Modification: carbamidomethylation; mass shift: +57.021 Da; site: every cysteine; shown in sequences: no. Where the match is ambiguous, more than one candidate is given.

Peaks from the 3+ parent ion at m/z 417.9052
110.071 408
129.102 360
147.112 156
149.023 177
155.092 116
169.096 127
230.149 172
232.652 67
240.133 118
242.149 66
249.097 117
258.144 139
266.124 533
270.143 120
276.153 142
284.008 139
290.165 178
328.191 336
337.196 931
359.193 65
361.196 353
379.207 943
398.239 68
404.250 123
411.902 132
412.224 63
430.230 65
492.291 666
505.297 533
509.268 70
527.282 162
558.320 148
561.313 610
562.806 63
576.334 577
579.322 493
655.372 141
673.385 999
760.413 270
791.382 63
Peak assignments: 110.071 = Imm-H | 129.102 = y(1)-H2O | 147.112 = y(1) | 169.096 = PA internal | 230.149 = TK internal | 242.149 = QL internal | 249.097 = b(2)-NH3 | 258.144 = y(2)-H2O | 266.124 = b(2) | 270.143 = PAT internal | 276.153 = y(2) | 290.165 = b(5)++ | 328.191 = y(6)-H2O++ | 337.196 = y(6)++ | 359.193 = TKE internal | 361.196 = b(3)-H2O | 379.207 = b(3) | 398.239 = PATK internal | 404.250 = y(3) | 411.902 = prec-H2O+++ | 430.230 = ATKE internal | 492.291 = b(4) | 505.297 = y(4) | 527.282 = PATKE internal | 558.320 = y(5)-H2O | 561.313 = b(5)-H2O | 576.334 = y(5) | 579.322 = b(5) | 655.372 = y(6)-H2O | 673.385 = y(6) | 760.413 = y(7)
Plausible peptides:
#1 HQLLSPATKEK (very high)
Modified residues: none; Molecular formula: C55H94N16O17; Monoisotopic mass: 1250.6983 Da; Precursor error: -3.6 ppm; Matched intensity: 92%; Backbone bonds with an ion: 9 of 10; Organism: Homo sapiens; Residues the ladder does not order: H1-Q2

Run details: This one is from Homo sapiens. Digestion protease: trypsin. Fragmentation = HCD.